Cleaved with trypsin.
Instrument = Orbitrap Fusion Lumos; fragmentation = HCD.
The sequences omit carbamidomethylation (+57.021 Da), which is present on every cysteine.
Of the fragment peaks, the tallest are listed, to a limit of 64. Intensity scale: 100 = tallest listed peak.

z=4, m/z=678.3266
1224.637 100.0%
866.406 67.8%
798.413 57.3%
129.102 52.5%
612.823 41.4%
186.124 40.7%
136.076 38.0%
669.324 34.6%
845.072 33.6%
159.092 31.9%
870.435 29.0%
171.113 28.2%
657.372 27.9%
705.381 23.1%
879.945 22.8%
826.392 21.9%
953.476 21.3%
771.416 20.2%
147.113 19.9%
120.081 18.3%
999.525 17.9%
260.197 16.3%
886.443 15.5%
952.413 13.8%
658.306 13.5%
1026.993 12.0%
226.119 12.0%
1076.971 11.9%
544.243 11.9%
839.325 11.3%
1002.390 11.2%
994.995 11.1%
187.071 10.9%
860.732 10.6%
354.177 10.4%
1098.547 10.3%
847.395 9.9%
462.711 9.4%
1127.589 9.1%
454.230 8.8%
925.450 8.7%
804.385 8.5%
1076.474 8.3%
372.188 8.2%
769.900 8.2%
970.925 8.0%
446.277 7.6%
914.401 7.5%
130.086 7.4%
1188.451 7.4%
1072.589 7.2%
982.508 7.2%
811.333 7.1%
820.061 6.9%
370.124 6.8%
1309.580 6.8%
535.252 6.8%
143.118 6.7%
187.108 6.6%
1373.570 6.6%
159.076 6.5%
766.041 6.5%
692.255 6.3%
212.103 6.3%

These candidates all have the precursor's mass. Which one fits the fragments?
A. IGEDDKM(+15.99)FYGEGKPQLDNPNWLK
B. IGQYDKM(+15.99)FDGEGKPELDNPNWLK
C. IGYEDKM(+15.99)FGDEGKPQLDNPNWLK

Final answer: A, IGEDDKM(+15.99)FYGEGKPQLDNPNWLK. Count the b and y ions that match: 23 for A, 11 for B and 15 for C.

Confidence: 99%
Interpreted peaks:
| m/z | ion |
|---|---|
| 1224.637 | y10+ |
| 866.406 | y22+++ |
| 798.413 | y14++ |
| 129.102 | y1-H2O+ |
| 612.823 | y10++ |
| 186.124 | GK internal |
| 136.076 | Y immonium |
| 159.092 | W immonium |
| 171.113 | b2+ |
| 657.372 | y5+ |
| 705.381 | y12++ |
| 879.945 | y15++ |
| 953.476 | y16++ |
| 771.416 | y6+ |
| 147.113 | y1+ |
| 120.081 | F immonium |
| 999.525 | y8+ |
| 260.197 | y2+ |
| 886.443 | y7+ |
| 952.413 | b8+ |
| 658.306 | b6+ |
| 1026.993 | y17++ |
| 226.119 | PQ internal |
| 994.995 | y17-CH4SO++ |
| 187.071 | GE internal |
| 847.395 | y21+++ |
| 1127.589 | y9+ |
| 454.230 | PQLD internal |
| 804.385 | y20+++ |
| 372.188 | GEGK internal |
| 769.900 | y13++ |
| 446.277 | y3+ |
| 130.086 | y1-NH3+ |
| 982.508 | y8-NH3+ |
| 143.118 | a2+ |
| 159.076 | GE-CO internal |
| 766.041 | y19+++ |
| 212.103 | NP internal |